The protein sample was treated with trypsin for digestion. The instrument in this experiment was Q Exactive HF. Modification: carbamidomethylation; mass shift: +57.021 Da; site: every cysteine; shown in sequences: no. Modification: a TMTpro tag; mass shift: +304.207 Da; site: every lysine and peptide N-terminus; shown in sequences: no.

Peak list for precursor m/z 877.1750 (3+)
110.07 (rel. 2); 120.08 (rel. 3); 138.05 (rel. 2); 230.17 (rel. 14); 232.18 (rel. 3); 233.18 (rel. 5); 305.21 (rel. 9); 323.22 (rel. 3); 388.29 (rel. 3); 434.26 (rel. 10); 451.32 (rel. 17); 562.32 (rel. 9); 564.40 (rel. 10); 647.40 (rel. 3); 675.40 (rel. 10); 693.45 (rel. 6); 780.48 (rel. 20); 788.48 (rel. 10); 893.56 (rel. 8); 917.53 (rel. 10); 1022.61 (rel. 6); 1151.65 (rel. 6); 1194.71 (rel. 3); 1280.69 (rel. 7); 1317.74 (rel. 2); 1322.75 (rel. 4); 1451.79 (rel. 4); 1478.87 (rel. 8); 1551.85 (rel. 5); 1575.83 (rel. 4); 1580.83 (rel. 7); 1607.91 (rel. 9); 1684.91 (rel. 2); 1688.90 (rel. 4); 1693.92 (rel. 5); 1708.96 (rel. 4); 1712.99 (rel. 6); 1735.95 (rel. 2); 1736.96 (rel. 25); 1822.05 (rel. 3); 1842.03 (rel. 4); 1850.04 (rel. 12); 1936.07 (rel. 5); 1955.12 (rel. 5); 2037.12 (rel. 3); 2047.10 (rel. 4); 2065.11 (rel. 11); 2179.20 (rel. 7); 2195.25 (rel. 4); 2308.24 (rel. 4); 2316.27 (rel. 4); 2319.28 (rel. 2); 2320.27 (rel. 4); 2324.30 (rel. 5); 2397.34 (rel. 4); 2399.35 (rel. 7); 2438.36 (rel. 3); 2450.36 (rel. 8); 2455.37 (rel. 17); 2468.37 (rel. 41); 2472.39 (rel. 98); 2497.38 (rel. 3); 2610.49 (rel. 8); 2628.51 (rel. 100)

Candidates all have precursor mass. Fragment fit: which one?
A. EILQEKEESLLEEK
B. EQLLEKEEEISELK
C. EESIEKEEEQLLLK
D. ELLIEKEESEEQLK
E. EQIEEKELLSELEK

It is B, EQLLEKEEEISELK.

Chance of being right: 0.99
Labelled peaks: 1736.96 is b9, 780.48 is y4, 451.32 is y1, 1850.04 is b10, 675.40 is b3, 788.48 is b4, 564.40 is y2, 917.53 is b5, 434.26 is b1, 562.32 is b2, 1607.91 is b8, 305.21 is intact tag, 893.56 is y5, 1478.87 is b7, 2179.20 is b13, 1280.69 is y8, 1022.61 is y6, 1712.99 is y9, 1151.65 is y7, 693.45 is y3, 1955.12 is y11, 1842.03 is y10, 1708.96 is a9, 1822.05 is a10, 647.40 is a3